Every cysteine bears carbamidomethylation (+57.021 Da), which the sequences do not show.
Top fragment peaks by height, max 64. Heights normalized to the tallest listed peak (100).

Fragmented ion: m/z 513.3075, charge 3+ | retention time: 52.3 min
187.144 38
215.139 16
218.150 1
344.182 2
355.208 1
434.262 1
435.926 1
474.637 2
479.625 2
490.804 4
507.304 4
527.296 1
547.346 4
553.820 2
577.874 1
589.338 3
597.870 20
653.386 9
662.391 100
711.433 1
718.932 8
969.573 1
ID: TLETLIRLATAHAK [very high]
Mods: none
Theoretical neutral mass: 1536.8988 Da
Matched intensity: 95%
Precursor neutral mass: 1536.901 Da
Order taken from the database: R7-A9, T10-A11, A13-K14
What each peak is:
y2 218.150
y3 355.208
y5 527.296
y8++ 434.262
y9++ 490.804
y10++ 547.346
y11++ 597.870
y12++ 662.391
y13++ 718.932
y13+++ 479.625
b2 215.139
b3 344.182
b6-H2O 653.386
a2 187.144
parent-H2O+++ 507.304

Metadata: Source organism: Homo sapiens. The digest was prepared with trypsin. The peptide ions were fragmented by HCD.